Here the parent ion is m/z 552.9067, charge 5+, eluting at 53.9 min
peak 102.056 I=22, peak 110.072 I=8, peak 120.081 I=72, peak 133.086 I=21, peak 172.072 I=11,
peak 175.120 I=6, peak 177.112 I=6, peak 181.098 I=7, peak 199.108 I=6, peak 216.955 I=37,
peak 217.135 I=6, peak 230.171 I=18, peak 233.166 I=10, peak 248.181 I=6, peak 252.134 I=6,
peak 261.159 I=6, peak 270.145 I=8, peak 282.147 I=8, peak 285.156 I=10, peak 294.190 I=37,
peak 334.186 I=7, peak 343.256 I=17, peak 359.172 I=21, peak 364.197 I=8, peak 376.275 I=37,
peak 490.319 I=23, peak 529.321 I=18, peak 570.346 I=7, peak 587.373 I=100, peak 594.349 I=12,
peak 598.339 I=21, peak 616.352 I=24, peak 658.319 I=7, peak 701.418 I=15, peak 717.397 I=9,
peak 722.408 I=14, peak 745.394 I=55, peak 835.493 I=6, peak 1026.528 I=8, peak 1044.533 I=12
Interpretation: [TMT6plex]-IEGSEPTTPFNLFIGNLNPNK[TMT6plex]
Match confidence: 0.90
Lower-ranked matches: n/a
Elemental formula: C120[13C]8H200N28[15N]2O37
Calculated mass: 2759.4900 Da
Precursor mass error: +2.6 ppm
Share of listed intensity explained: 78%
Bonds covered: 9 of 20
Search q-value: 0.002
Source protein: Nucleolin (Ncl, P13383)
Residues whose order the peaks leave open: E2-G3, P6-T8, P9-L17
Peak annotations: 376.275 = y1, 490.319 = y2, 587.373 = y3, 294.190 = y3 2+, 701.418 = y4, 343.256 = b1, 529.321 = b3, 616.352 = b4, 745.394 = b5, 1044.533 = b8, 570.346 = y3-NH3, 598.339 = b4-H2O, 1026.528 = b8-H2O, 717.397 = a5, 172.072 = internal GN, 181.098 = internal PT-H2O, 199.108 = internal PT, 233.166 = internal LF-CO, 261.159 = internal LF, 285.156 = internal IGN, 359.172 = internal PFN, 658.319 = internal PTTPFN, 102.056 = imm E, 120.081 = imm F, 230.171 = intact tag

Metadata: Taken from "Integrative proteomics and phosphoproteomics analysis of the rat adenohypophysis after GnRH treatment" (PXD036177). Sample organism: Rattus norvegicus. Adenohypophysis lysed in 8 M urea, reduced, alkylated, trypsin digested, TMT labelled, high-pH reverse-phase fractionated, IMAC phosphopeptide enrichment; EASY-nLC 1200 nanoLC coupled to Q Exactive HF-X, DDA, MaxQuant. Sample details: material: adenohypophysis; multiplexed conditions: negative control and GnRH (gonadorelin) treated. The digestion used trypsin. Fragmentation mode: HCD.